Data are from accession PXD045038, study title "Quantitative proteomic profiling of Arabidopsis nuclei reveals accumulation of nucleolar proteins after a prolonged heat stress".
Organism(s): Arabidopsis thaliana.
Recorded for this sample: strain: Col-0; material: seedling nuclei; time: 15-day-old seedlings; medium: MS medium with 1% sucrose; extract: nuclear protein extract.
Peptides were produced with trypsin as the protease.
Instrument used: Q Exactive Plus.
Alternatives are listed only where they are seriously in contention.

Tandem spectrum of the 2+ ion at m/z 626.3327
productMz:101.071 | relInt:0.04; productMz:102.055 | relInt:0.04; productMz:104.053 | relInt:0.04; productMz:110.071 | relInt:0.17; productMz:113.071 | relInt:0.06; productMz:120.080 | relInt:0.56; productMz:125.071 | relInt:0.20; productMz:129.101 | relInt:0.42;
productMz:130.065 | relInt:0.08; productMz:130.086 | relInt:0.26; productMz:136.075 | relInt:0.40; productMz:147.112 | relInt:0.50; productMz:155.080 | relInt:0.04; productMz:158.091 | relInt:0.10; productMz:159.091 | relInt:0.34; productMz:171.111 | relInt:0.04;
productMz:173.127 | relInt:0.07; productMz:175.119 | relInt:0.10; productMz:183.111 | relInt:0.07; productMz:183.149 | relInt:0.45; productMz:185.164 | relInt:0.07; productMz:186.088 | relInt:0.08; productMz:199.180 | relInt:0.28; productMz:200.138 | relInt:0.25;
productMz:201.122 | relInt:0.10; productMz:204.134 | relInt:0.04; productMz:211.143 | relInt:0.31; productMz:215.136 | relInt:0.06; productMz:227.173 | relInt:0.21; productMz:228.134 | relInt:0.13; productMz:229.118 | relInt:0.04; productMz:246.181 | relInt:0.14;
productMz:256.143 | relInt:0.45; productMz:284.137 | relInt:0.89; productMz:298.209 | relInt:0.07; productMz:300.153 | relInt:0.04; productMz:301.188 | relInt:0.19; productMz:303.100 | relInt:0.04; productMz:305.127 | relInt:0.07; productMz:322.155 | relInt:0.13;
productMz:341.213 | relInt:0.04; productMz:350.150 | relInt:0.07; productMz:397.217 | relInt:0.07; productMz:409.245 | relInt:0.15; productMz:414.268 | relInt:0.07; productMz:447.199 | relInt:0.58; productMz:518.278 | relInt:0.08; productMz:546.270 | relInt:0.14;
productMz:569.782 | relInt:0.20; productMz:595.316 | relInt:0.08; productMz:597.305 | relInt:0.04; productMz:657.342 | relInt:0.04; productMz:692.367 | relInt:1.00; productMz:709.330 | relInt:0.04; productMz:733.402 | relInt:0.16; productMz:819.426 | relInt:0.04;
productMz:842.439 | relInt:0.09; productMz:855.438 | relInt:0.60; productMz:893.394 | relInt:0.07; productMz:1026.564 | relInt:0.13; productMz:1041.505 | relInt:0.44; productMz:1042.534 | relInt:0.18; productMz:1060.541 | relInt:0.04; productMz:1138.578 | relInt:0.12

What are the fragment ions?
147.11 (y1), 246.18 (y2), 409.25 (y3), 595.32 (y4), 692.37 (y5), 855.44 (y6), 1041.51 (y7), 1138.58 (y8), 569.78 (y8²⁺), 211.14 (b2), 397.22 (b3), 657.34 (b5), 129.10 (y1-H2O), 130.09 (y1-NH3), 183.15 (a2), 256.14 (internal PW-CO), 284.14 (internal PW), 322.16 (internal WY-CO), 350.15 (internal WY), 447.20 (internal PWY), 546.27 (internal PWYV), 893.39 (internal PWYPWY), 136.08 (immonium Y), 159.09 (immonium W)

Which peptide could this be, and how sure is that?
LPWYPWYVK, 0.99

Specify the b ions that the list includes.
b2, b3 and b5.

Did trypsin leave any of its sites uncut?
No.

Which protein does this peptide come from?
Serine carboxypeptidase-like 25 (SCPL25, Q8L9Y0), residues 416 to 424; number of other genes with the same peptide: 1.